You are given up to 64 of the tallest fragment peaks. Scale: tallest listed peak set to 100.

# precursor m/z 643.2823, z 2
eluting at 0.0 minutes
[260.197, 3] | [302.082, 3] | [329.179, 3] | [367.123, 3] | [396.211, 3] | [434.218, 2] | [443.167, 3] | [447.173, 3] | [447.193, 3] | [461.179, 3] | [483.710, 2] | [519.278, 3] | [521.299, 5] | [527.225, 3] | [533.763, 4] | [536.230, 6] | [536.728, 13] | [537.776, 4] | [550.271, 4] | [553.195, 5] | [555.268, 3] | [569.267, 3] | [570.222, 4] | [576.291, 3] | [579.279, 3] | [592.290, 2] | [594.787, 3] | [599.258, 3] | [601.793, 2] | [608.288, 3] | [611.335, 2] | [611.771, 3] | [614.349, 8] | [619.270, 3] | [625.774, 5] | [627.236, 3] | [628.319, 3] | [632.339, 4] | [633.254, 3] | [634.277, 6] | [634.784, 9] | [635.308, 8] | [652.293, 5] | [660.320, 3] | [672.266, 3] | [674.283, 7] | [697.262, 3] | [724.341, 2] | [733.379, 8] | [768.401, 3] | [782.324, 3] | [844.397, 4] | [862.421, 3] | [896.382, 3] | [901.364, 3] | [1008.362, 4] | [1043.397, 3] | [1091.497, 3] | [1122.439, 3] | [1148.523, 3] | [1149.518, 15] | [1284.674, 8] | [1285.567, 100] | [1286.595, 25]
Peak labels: 260.197 = y2; 461.179 = b9-H2O^2; 521.299 = y5; 553.195 = b5; 634.277 = precursor-H2O^2; 634.784 = precursor-NH3^2; 733.379 = y7; 844.397 = y8-NH3; 1008.362 = b10-H2O; 1091.497 = y10; 1122.439 = b11-NH3; 1148.523 = y11
Possible peptides:
1. HGDDQPDSSSLK | probable
Elemental formula: C51H80N16O23; Calculated monoisotopic mass: 1284.5582 Da; Precursor error: -6.4 ppm; Intensity explained: 15%; Bonds covered: 5 of 11; Source protein: Trafficking protein particle complex subunit 10 (TRAPPC10, P48553); Position in protein: 1194-1205; Organism: Homo sapiens; Neutral mass: 1284.550 Da; Residues the ladder does not order: D3-Q5, P6-D7, L11-K12

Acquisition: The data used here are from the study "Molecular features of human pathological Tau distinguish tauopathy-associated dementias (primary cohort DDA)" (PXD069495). Species: Homo sapiens. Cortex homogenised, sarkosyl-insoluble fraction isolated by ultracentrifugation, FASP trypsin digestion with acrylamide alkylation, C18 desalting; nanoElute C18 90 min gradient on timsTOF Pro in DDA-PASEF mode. The sample: material: cerebral cortex; clinical group: chronic traumatic encephalopathy; extract: sarkosyl-insoluble fraction. Proteolytic enzyme: trypsin. Which instrument? timsTOF Pro.